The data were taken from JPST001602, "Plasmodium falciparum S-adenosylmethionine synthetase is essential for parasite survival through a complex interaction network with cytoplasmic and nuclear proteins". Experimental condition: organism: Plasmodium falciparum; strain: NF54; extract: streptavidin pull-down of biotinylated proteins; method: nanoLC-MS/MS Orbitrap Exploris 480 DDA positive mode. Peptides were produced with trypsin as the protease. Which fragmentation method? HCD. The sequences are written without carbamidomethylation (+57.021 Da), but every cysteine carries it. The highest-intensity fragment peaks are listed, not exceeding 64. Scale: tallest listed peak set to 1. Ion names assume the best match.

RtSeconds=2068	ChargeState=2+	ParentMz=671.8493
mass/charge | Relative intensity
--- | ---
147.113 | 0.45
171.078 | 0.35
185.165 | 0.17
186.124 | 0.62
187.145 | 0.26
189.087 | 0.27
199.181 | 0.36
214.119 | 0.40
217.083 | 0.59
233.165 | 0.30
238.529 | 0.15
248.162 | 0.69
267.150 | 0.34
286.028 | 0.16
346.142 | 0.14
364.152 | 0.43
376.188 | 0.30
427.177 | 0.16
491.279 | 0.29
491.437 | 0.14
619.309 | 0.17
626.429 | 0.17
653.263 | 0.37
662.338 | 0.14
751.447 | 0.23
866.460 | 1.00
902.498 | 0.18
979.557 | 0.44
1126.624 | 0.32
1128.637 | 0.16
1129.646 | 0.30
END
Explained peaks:
147.113  y1+ +K
248.162  y2+ +T
491.279  y4+ +KD
751.447  y6+ +FI
866.460  y7+ +D
979.557  y8+ +I
1126.624  y9+ +F
217.083  b2+ +TD
364.152  b3+ +F
346.142  b3-H2O+
189.087  a2+
376.188  int. DFI
Interpretation: TDFIDFIKDTK
ID confidence: very strong
Mods: none
Chemical formula: C62H95N13O20
Precursor error: +1.8 ppm
Intensity explained: 51%
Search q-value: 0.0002
Order not fixed by the main ion series: T1-D2, F6-I7, K8-D9